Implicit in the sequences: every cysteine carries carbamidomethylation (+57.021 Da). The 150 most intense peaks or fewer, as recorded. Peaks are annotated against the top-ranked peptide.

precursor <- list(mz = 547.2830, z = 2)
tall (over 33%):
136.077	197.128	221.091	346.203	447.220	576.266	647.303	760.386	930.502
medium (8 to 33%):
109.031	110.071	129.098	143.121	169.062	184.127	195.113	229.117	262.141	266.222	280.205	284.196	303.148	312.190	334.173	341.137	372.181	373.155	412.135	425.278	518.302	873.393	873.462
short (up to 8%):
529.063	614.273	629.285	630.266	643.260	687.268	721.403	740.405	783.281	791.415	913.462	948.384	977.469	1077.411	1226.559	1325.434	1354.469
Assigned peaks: 262.141 is y2+; 447.220 is y4+; 576.266 is y5+; 647.303 is y6+; 760.386 is y7+; 873.462 is y8+; 930.502 is y9+; 221.091 is b2+; 334.173 is b3+; 518.302 is b5+; 372.181 is y3-H2O+; 629.285 is y6-H2O+; 630.266 is y6-NH3+; 913.462 is y9-NH3+; 284.196 is GLL internal; 136.077 is imm Y
Candidate peptides:
- YGLLAEGQDK | 90%
Mods: none
Elemental formula: C48H76N12O17
Calculated monoisotopic mass: 1092.5451 Da
Mass error: +5.8 ppm
Measured neutral mass: 1092.551 Da
Residues whose order the peaks leave open: G7-Q8, D9-K10

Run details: Experimental condition: organism: Hordeum vulgare; strain: Golden Promise; material: embryo; extract: phosphopeptide enrichment (HAMMOC, titania). Digestion of the proteins employed trypsin. Run on TripleTOF 5600.